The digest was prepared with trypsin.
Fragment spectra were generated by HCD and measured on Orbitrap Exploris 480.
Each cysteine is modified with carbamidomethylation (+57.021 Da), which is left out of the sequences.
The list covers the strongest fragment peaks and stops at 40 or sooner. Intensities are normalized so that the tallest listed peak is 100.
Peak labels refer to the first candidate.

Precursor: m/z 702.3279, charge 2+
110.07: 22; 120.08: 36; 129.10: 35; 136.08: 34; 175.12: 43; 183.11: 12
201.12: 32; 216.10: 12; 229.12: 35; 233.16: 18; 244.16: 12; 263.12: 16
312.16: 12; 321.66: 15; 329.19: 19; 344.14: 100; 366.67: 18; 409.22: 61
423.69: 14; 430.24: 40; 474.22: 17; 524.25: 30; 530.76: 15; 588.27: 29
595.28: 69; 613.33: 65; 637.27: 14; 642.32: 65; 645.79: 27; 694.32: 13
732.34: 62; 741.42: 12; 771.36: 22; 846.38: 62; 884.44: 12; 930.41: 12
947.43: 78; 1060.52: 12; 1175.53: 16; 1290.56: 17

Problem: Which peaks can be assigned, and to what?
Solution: [(175.12, "y1"), (409.22, "y3"), (524.25, "y4"), (595.28, "y5"), (732.34, "y6"), (366.67, "y6++"), (846.38, "y7"), (423.69, "y7++"), (947.43, "y8"), (474.22, "y8++"), (1060.52, "y9"), (530.76, "y9++"), (1175.53, "y10"), (588.27, "y10++"), (1290.56, "y11"), (645.79, "y11++"), (229.12, "b2"), (344.14, "b3"), (930.41, "y8-NH3"), (637.27, "y11-NH3++"), (201.12, "a2"), (216.10, "internal TN"), (110.07, "immonium H"), (136.08, "immonium Y")]

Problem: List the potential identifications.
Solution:
1) IDDLTNHADAYR (0.99)

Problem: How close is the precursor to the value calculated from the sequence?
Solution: The calculated m/z equals 702.3311; accordingly, the error equals -4.6 ppm.

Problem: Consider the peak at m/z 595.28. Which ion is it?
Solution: The peak at m/z 595.28 comes from y5, that is, the last 5 residues (ADAYR), charge 1+.

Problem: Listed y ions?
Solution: y1, y3, y4, y5, y6, y7, y8, y9, y10 and y11.